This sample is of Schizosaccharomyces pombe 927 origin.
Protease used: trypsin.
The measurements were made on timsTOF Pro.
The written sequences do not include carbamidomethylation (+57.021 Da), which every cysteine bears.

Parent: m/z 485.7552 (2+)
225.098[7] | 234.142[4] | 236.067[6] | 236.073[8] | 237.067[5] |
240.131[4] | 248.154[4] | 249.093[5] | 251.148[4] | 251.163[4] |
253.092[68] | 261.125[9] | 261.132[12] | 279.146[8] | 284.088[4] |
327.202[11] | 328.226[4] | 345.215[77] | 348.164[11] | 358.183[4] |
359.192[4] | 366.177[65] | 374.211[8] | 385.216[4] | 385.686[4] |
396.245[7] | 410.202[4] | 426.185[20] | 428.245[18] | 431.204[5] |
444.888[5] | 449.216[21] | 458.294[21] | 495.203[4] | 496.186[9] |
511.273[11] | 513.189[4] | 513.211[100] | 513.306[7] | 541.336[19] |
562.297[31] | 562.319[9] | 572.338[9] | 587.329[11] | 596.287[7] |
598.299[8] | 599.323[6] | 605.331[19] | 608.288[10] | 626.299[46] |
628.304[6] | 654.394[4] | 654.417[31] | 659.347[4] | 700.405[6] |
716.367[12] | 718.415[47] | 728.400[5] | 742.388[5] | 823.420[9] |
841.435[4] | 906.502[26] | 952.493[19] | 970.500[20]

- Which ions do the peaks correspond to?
  345.215 (y3 +PTK), 458.294 (y4 +I), 605.331 (y5 +M(ox)), 718.415 (y6 +L), 428.245 (y7^2 +H), 253.092 (b2 +DH), 366.177 (b3 +L), 513.211 (b4 +M(ox)), 626.299 (b5 +I), 327.202 (y3-H2O), 541.336 (y5-CH4SO), 654.417 (y6-CH4SO), 700.405 (y6-H2O), 348.164 (b3-H2O), 449.216 (b4-CH4SO), 495.203 (b4-H2O), 562.297 (b5-CH4SO), 608.288 (b5-H2O), 659.347 (b6-CH4SO), 225.098 (a2), 598.299 (a5), 970.500 (parent), 251.148 (internal-HL), 261.125 (internal-LM(ox)), 374.211 (internal-LM(ox)I)

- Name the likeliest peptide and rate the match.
  DHLM(ox)IPTK, probability 99%

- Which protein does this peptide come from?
  SAM50-like protein SPAC17C9.06 (SPAC17C9.06, Q10478), residues 276 to 283.

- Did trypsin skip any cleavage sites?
  Zero missed sites.